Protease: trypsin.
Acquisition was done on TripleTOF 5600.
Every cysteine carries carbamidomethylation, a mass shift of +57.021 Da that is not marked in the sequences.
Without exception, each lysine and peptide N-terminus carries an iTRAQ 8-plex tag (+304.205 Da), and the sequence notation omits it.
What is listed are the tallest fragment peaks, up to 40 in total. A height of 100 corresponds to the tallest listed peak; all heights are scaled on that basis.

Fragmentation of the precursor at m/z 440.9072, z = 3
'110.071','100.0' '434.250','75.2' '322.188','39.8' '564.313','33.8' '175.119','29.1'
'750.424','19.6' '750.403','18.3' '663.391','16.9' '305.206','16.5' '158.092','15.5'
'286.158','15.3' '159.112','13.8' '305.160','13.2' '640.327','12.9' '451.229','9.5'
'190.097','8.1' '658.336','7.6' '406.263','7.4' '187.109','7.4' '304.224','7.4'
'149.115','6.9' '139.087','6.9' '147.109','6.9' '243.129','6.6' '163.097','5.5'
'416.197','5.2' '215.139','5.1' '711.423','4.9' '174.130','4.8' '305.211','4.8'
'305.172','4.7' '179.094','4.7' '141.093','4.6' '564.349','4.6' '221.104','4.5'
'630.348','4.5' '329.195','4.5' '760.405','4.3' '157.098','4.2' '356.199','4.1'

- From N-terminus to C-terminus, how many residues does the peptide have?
  8 residues.

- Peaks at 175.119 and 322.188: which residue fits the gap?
  The observed gap, 147.069, agrees with the residue mass of phenylalanine (F), 147.068.

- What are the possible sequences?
  1) EHSVLEFR	0.99

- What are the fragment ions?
  110.071 Imm-H, 434.250 b1, 322.188 y2, 564.313 y4, 175.119 y1, 750.424 y6, 663.391 y5, 158.092 y1-NH3, 286.158 b2(2+), 159.112 internal SV-CO, 305.160 y2-NH3, 640.327 b3-H2O, 451.229 y3, 658.336 b3, 406.263 a1, 187.109 internal SV, 305.211 cleaved tag, 630.348 a3

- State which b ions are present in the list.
  b1, b2 and b3.

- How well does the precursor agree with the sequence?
  Calculated m/z: 440.9120; error: -10.8 ppm.

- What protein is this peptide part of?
  Titin (TTN, A0ABI8A553), residues 29670 to 29677.